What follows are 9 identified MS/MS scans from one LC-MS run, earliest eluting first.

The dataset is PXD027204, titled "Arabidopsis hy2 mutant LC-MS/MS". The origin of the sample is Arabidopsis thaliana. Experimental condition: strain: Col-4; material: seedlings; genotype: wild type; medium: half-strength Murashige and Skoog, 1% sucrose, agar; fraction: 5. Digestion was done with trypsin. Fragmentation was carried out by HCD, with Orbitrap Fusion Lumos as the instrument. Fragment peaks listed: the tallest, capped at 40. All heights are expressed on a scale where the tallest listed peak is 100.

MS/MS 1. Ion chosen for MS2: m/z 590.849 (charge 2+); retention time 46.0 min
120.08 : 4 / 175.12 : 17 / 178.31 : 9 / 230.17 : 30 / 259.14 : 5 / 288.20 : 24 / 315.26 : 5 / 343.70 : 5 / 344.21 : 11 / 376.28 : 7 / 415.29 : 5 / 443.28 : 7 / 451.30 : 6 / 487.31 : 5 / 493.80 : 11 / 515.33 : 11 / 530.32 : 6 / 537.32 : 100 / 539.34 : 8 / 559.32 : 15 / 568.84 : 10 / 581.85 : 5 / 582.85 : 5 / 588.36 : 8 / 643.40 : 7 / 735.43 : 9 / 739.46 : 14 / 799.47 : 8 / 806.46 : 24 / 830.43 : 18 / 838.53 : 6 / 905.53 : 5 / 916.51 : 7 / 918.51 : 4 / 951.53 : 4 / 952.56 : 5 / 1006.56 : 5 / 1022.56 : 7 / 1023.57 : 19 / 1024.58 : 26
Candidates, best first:
* (+229.16)-GTVTFAVTR (confidence 0.99)
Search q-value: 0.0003
Assignments: 120.08 = imm F; 175.12 = y1; 230.17 = intact tag; 259.14 = y2-NH3; 487.31 = b3; 581.85 = precursor-H2O²⁺; 588.36 = b4; 735.43 = b5; 806.46 = b6; 905.53 = b7

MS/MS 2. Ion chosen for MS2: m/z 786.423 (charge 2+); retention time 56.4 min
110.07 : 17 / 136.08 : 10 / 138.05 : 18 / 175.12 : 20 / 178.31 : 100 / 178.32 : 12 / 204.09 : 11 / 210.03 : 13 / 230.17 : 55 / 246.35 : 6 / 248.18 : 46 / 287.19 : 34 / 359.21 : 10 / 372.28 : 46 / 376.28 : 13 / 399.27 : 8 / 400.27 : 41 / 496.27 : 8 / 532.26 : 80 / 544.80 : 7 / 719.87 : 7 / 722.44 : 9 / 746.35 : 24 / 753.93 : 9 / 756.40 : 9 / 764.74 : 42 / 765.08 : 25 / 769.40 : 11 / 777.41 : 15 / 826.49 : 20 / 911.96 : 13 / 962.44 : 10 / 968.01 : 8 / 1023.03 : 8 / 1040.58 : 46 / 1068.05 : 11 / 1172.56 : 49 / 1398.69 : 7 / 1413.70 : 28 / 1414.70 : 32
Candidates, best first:
* (+229.16)-GLPITDVDHYGR (confidence 0.99)
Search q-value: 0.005
Assignments: 110.07 = imm H; 136.08 = imm Y; 175.12 = y1; 230.17 = intact tag; 287.19 = b1; 372.28 = a2; 400.27 = b2; 532.26 = y4; 746.35 = y6; 777.41 = precursor-H2O²⁺; 826.49 = b6; 962.44 = y8; 1040.58 = b8; 1172.56 = y10

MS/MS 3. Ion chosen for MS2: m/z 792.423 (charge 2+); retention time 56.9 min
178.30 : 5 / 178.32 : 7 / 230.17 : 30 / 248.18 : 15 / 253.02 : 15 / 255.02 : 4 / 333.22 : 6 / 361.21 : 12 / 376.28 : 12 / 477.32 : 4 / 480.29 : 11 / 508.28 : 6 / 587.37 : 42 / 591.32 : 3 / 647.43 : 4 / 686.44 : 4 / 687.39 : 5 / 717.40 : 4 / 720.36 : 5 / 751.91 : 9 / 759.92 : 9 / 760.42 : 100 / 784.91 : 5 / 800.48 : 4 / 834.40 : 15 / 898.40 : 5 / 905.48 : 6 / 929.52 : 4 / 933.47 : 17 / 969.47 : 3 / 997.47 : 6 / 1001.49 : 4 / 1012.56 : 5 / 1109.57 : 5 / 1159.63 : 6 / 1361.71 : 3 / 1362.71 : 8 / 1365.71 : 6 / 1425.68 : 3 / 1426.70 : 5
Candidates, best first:
* (+229.16)-MFM(+15.99)ENVPNK(+229.16) (confidence 0.99)
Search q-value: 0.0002
Assignments: 230.17 = intact tag; 333.22 = a1; 361.21 = b1; 376.28 = y1; 480.29 = a2; 508.28 = b2; 587.37 = y3; 591.32 = b3-CH4SO; 686.44 = y4; 720.36 = b4-CH4SO; 760.42 = precursor-CH4SO²⁺; 800.48 = y5; 834.40 = b5-CH4SO; 898.40 = b5; 929.52 = y6; 933.47 = b6-CH4SO; 969.47 = a6; 997.47 = b6; 1012.56 = y7-CH4SO; 1159.63 = y8-CH4SO

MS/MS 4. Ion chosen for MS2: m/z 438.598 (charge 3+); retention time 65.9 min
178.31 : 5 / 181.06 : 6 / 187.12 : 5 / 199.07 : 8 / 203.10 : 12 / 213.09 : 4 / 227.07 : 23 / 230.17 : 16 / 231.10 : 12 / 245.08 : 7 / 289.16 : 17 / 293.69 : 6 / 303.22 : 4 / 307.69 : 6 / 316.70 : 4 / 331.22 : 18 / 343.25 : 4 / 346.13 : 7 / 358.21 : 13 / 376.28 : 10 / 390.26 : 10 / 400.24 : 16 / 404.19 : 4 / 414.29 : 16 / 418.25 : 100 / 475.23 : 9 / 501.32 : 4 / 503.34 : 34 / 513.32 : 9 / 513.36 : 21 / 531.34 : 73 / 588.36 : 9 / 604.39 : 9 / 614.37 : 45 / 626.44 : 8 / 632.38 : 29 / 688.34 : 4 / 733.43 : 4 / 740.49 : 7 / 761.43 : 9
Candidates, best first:
* (+229.16)-LAVLNVADNR (confidence 0.90)
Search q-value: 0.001
Assignments: 230.17 = intact tag; 289.16 = y2; 343.25 = b1; 404.19 = y3; 414.29 = b2; 475.23 = y4; 513.36 = b3; 626.44 = b4; 688.34 = y6; 740.49 = b5

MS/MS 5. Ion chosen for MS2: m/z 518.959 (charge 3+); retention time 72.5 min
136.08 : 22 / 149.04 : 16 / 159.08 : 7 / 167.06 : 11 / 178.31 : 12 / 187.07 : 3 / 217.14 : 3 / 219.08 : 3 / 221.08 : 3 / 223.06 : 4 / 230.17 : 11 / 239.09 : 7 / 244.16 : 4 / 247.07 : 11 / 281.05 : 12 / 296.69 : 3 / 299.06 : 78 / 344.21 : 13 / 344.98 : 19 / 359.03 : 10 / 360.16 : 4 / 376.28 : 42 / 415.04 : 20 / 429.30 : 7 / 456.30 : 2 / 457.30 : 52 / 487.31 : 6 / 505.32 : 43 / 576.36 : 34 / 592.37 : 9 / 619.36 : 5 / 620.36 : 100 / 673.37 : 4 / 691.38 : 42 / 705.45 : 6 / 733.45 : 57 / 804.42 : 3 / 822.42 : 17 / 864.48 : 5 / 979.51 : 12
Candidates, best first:
* (+229.16)-NLYIMDAEK(+229.16) (confidence 0.99)
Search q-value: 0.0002
Assignments: 136.08 = imm Y; 159.08 = internal-DA-CO; 187.07 = internal-DA; 219.08 = internal-MD-CO; 230.17 = intact tag; 244.16 = y2-H2O²⁺; 247.07 = internal-MD; 344.21 = b1; 360.16 = internal-IMD; 376.28 = y1; 429.30 = a2; 457.30 = b2; 487.31 = y2-H2O; 505.32 = y2; 576.36 = y3; 592.37 = a3; 620.36 = b3; 673.37 = y4-H2O; 691.38 = y4; 705.45 = a4; 733.45 = b4; 804.42 = y5-H2O; 822.42 = y5; 864.48 = b5; 979.51 = b6

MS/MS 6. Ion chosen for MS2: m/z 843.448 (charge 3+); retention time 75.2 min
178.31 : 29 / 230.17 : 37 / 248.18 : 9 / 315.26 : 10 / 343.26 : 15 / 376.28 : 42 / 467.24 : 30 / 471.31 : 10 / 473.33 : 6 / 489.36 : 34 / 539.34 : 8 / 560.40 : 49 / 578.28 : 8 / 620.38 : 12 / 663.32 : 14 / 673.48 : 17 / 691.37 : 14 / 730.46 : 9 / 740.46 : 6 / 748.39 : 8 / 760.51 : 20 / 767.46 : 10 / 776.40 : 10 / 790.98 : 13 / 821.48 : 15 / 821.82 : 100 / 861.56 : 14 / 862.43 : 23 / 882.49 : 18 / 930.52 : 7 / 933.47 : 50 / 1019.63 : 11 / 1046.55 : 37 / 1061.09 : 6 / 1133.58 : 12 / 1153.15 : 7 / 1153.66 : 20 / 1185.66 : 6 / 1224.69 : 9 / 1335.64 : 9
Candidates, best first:
* (+229.16)-SC(+57.02)TLGNAISSDSSGTTSIALK(+229.16) (confidence 0.99)
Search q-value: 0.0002; Source protein: (thale cress) hypothetical protein (At1g72230, A0A178W4J6)
Assignments: 230.17 = intact tag; 376.28 = y1; 489.36 = y2; 560.40 = y3; 578.28 = b3; 673.48 = y4; 691.37 = b4; 748.39 = b5; 760.51 = y5; 861.56 = y6; 862.43 = b6; 933.47 = b7; 1019.63 = y8; 1046.55 = b8; 1133.58 = b9; 1335.64 = b11

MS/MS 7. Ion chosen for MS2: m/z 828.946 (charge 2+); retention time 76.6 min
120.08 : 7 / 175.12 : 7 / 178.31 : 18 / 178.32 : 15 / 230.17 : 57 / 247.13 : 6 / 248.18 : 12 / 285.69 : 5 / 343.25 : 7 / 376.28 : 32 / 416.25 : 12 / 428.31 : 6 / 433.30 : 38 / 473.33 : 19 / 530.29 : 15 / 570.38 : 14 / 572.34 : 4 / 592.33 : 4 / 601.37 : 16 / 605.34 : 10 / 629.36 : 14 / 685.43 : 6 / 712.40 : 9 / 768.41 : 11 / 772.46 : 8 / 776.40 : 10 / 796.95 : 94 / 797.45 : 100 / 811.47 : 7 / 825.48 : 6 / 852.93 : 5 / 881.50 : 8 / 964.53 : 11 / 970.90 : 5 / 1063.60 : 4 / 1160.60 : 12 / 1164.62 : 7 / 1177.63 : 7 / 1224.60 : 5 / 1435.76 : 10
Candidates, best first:
* (+229.16)-WNVM(+15.99)IYGDGK(+229.16) (confidence 0.99)
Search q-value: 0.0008
Assignments: 230.17 = intact tag; 376.28 = y1; 416.25 = b1; 433.30 = y2; 530.29 = b2; 601.37 = a3; 605.34 = y4; 629.36 = b3; 712.40 = b4-CH4SO; 768.41 = y5; 776.40 = b4; 796.95 = precursor-CH4SO²⁺; 797.45 = precursor-CH4SO²⁺ 13C; 825.48 = b5-CH4SO; 881.50 = y6; 964.53 = y7-CH4SO; 1063.60 = y8-CH4SO; 1160.60 = b8-CH4SO; 1224.60 = b8

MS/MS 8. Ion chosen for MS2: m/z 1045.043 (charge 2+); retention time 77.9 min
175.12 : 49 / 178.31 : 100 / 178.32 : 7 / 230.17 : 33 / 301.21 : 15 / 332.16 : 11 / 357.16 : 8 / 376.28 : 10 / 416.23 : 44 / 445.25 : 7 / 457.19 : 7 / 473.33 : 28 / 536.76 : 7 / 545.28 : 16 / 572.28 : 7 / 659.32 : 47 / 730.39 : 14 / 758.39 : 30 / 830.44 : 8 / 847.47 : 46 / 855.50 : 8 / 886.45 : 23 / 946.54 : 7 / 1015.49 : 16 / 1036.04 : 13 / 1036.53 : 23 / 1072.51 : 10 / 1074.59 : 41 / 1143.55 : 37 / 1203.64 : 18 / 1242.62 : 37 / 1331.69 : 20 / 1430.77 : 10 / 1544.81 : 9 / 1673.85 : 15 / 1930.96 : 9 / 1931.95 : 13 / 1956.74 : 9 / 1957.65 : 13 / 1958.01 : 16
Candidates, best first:
* (+229.16)-ADENVQEGAVPAYLLDR (confidence 0.99)
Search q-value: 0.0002
Assignments: 175.12 = y1; 230.17 = intact tag; 301.21 = b1; 332.16 = internal-PAY; 416.23 = b2; 445.25 = internal-PAYL; 545.28 = b3; 659.32 = b4; 730.39 = a5; 758.39 = b5; 830.44 = y7-NH3; 847.47 = y7; 886.45 = b6; 946.54 = y8; 1015.49 = b7; 1036.04 = precursor-H2O²⁺; 1036.53 = precursor-NH3²⁺; 1072.51 = b8; 1074.59 = y10; 1143.55 = b9; 1203.64 = y11; 1242.62 = b10; 1331.69 = y12; 1430.77 = y13; 1544.81 = y14; 1673.85 = y15

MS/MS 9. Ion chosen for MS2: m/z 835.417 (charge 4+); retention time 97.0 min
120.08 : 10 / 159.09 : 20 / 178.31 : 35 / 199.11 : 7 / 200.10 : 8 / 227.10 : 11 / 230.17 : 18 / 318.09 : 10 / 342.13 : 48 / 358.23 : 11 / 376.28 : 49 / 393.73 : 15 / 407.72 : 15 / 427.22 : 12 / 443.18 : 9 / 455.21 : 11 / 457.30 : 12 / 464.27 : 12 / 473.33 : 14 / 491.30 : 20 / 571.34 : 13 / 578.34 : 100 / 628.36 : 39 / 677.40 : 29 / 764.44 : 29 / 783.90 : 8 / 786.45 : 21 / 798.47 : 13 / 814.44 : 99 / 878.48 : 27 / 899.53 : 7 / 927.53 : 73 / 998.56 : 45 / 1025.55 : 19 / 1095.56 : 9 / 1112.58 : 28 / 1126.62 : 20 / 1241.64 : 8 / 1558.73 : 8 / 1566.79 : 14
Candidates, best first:
* (+229.16)-QVGGGWLAQDSDDLTPEDISFNSVSDK(+229.16) (confidence 0.99)
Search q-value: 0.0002
Assignments: 120.08 = imm F; 159.09 = imm W; 199.11 = internal-TP; 200.10 = internal-AQ; 227.10 = internal-PE; 230.17 = intact tag; 318.09 = internal-DSD; 342.13 = internal-PED; 358.23 = b1; 376.28 = y1; 427.22 = internal-DLTP; 443.18 = internal-TPED; 455.21 = internal-PEDI; 457.30 = b2; 491.30 = y2; 571.34 = b4; 578.34 = y3; 628.36 = b5; 677.40 = y4; 764.44 = y5; 783.90 = y12²⁺; 786.45 = a6; 814.44 = b6; 878.48 = y6; 899.53 = a7; 927.53 = b7; 998.56 = b8; 1025.55 = y7; 1095.56 = y8-NH3; 1112.58 = y8; 1126.62 = b9; 1241.64 = b10; 1558.73 = b13; 1566.79 = y12